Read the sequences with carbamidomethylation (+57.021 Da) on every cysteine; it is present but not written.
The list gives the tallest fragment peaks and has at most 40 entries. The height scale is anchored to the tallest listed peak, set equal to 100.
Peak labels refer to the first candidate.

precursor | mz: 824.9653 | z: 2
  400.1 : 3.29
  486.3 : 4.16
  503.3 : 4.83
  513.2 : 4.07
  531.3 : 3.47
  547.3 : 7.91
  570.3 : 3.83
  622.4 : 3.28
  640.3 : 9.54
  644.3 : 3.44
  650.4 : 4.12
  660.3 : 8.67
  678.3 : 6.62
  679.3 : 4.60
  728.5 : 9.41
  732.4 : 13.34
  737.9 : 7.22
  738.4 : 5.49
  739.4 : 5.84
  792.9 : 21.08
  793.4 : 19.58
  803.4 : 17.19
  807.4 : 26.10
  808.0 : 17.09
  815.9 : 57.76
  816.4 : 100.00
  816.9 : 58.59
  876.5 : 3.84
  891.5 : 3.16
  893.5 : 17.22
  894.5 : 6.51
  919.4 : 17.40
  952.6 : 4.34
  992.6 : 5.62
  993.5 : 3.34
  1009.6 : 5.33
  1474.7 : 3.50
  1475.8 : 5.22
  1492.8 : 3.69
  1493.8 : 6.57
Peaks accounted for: 503.3 is y5 | 893.5 is y9 | 1492.8 is y16 | 570.3 is b6 | 952.6 is b10 | 1009.6 is b11 | 486.3 is y5-NH3 | 622.4 is y6-H2O | 876.5 is y9-NH3 | 531.3 is y11-H2O++ | 1475.8 is y16-NH3 | 738.4 is b8-H2O | 739.4 is b8-NH3 | 728.5 is a8 | 640.3 is y6 or b7-NH3 | 816.4 is precursor-H2O++ | 816.9 is precursor-NH3++ | 894.5 is y9 13C
Proposed sequence: RTGAAISVPVGHGTLGR (confidence 99%)
Formula: C70H121N25O21
Calculated monoisotopic mass: 1647.9169 Da
Share of listed intensity explained: 49%
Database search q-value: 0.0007
Observed mass: 1647.916 Da

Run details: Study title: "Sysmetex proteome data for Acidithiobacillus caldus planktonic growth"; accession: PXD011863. The sample comes from Acidithiobacillus caldus. Experimental condition: material: planktonic cells. Proteins were digested with trypsin. The mass spectrometer was LTQ Orbitrap Elite. Low-resolution MS/MS; allow 0.5 m/z on fragment masses.